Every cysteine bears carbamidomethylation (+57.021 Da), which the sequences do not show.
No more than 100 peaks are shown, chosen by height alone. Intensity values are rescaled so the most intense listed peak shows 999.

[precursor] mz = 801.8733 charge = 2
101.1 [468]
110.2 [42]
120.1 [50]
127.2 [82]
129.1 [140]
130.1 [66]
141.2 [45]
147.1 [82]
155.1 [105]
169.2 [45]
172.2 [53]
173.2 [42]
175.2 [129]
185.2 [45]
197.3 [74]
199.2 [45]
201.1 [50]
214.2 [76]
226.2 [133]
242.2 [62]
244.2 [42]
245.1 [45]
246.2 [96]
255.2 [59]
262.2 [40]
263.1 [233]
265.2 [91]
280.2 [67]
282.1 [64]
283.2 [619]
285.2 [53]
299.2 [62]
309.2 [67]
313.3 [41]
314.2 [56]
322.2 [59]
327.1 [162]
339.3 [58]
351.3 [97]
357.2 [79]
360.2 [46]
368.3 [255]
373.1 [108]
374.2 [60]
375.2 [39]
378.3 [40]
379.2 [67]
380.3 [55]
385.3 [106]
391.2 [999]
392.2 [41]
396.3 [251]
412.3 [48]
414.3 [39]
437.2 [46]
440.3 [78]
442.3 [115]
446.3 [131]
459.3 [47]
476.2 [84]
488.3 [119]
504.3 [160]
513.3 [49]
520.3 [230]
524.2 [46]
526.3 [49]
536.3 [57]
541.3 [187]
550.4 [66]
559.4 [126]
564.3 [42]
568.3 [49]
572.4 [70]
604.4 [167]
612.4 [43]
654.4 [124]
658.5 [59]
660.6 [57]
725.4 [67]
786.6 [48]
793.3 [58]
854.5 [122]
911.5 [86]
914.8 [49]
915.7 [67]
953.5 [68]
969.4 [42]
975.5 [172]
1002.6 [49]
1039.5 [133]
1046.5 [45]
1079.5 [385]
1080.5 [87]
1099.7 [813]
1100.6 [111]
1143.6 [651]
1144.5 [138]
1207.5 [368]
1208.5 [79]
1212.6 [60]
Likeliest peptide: GPQLPAPNM[Oxidation]LMM[Oxidation]DR - moderate; or GPQLPAPNM[Oxidation]LM[Oxidation]MDR - very low; or GPQLPAPNMLM[Oxidation]M[Oxidation]DR - very low
Too few site-determining ions to place the modification firmly.
Explained peaks, assuming the first: 175.2 is y1, 437.2 is y3, 568.3 is y4, 1039.5 is y8, 520.3 is y8++, 1207.5 is y10, 604.4 is y10++, 155.1 is b2, 283.2 is b3, 396.3 is b4, 564.3 is b6, 265.2 is b3-H2O, 378.3 is b4-H2O, 379.2 is b4-NH3, 476.2 is b5-NH3, 127.2 is a2, 255.2 is a3, 368.3 is a4, 536.3 is a6, 1208.5 is y10 13C

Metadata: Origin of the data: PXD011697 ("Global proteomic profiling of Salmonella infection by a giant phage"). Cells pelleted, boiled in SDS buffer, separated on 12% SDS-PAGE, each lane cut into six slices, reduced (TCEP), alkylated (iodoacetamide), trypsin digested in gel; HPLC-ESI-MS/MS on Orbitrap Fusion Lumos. Sample conditions: organism: Salmonella enterica serovar Typhimurium; material: cells; medium: M9CA medium with glucose. The peptides come from proteins digested with trypsin. What were the spectra measured on? Orbitrap Fusion Lumos. Expect fragment mass errors of up to 0.5 m/z.